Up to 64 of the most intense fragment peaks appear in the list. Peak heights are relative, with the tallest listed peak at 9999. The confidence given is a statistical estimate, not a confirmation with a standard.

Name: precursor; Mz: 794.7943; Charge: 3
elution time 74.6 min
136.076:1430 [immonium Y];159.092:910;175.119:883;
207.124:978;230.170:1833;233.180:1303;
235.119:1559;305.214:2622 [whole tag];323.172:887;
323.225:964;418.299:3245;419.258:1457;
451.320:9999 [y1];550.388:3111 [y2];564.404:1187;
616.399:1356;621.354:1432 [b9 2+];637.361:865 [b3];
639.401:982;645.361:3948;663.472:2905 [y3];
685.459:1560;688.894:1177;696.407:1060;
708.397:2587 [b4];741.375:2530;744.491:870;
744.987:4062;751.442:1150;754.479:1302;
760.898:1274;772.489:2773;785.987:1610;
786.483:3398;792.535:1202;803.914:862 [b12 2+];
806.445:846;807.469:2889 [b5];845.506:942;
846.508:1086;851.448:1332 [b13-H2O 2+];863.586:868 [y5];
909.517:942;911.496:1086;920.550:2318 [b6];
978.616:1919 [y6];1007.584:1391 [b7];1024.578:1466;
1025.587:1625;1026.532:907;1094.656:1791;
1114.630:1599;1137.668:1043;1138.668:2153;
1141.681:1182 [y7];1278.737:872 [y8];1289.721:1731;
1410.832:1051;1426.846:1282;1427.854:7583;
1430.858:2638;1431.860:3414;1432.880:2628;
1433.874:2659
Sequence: (tmtpro)-FQGAVISPHYDSLLVK(tmtpro) (99%)
Chemical formula: C99[13C]14H178N22[15N]4O29
Theoretical neutral mass: 2381.3604 Da
Mass error: +0.3 ppm
Observed mass: 2381.361 Da
Order taken from the database: F1-G3

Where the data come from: The sample under study is from Mus musculus. Proximity biotinylation with an Arl13b-TurboID knock-in mouse was used to map the proteome of primary cilia in brain and compare it with kidney cilia. Streptavidin-enriched biotinylated proteins from TurboID and control tissues were quantified by multiplexed TMTpro proteomics after high-pH fractionation. Experimental condition: extract: streptavidin-enriched biotinylated proteins; fraction: fraction 11. Protease used: trypsin. Fragmentation = HCD.